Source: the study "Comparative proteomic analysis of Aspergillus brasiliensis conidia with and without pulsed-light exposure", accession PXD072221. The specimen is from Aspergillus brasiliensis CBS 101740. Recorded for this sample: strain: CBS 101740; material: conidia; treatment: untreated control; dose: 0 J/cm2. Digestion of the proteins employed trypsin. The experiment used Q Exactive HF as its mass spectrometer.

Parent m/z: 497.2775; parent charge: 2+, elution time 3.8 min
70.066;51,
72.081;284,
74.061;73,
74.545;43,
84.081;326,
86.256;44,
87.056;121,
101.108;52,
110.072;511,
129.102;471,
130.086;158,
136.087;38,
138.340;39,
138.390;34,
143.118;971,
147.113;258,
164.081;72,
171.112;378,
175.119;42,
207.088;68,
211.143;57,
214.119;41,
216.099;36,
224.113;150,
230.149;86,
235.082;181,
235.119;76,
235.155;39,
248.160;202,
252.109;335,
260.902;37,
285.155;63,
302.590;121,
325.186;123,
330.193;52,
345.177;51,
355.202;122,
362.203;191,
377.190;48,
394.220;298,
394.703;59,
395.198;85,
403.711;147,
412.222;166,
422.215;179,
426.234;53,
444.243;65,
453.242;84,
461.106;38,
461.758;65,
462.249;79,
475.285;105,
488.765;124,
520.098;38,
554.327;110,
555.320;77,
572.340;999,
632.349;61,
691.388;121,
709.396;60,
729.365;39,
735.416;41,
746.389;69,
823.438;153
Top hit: AVNHPLNTK
Assignment confidence: 99%
Modified residues: none
Formula: C43H72N14O13
Calculated mass: 992.5403 Da
Bonds covered: 8 of 8
From protein: Uncharacterized protein (ASPBRDRAFT_119451, A0A1L9USW0)
Observed mass: 992.540 Da
Order not shown by the fragments: none
Annotated peaks: y5 = 572.340 | a2 = 143.118 | H immonium = 110.072 | y1-H2O = 129.102 | b2 = 171.112 | NH internal = 252.109 | K-NH3 immonium = 84.081 | a4 = 394.220 | V immonium = 72.081 | y1 = 147.113 | y2 = 248.160 | y3 = 362.203 | b4 = 422.215 | y7^2 = 412.222 | y1-NH3 = 130.086 | y7 = 823.438 | NH-CO internal = 224.113 | y7-NH3^2 = 403.711 | prec-NH3^2 = 488.765 | PLN internal = 325.186 | y6^2 = 355.202 | N immonium = 87.056 | y6-H2O = 691.388 | y5-H2O = 554.327 | y4 = 475.285 | y2-H2O = 230.149 | y8-NH3^2 = 453.242 | y5-NH3 = 555.320 | HP internal = 235.119 | T immonium = 74.061 | b7 = 746.389 | y8^2 = 461.758 | b3 = 285.155 | b6 = 632.349 | y6 = 709.396 | PL internal = 211.143 | PLNT internal = 426.234 | K immonium = 101.108 | P immonium = 70.066 | y3-NH3 = 345.177 | VN internal = 214.119 | b7-NH3 = 729.365 | NT internal = 216.099